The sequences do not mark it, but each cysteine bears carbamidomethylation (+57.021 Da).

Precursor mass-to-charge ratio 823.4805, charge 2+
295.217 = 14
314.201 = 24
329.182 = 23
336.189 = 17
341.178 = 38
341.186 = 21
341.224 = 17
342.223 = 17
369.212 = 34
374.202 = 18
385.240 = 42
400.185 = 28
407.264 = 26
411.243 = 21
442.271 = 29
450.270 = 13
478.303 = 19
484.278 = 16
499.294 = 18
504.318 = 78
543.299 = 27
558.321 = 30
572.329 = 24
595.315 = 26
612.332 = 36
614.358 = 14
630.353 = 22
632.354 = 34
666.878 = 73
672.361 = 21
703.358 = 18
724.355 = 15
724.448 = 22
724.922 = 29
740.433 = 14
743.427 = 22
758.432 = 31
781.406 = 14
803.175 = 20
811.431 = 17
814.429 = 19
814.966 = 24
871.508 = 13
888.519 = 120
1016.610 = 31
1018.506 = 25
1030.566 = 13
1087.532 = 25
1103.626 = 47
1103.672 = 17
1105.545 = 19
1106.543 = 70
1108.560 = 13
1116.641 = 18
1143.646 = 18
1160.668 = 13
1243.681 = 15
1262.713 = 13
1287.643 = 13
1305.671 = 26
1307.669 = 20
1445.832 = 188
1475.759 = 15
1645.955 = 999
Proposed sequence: SLKITQETLESRIK
Chance of being right: 0.45
Other contenders: SLIKTQETLESRIK (0.10)
The peaks leave doubt about the order of one residue pair.
Precursor neutral mass: 1644.946 Da
Annotation for the leading candidate: {"y9": 1103.626, "y12": 1445.832, "b10": 1143.646, "y5-H2O": 614.358, "y9-H2O++": 543.299, "p-NH3++": 814.966, "p": 1645.955}

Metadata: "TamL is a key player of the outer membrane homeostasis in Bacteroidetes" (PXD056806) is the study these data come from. The biological material was derived from Flavobacterium johnsoniae. The protease used was trypsin. For these measurements the instrument was timsTOF Pro.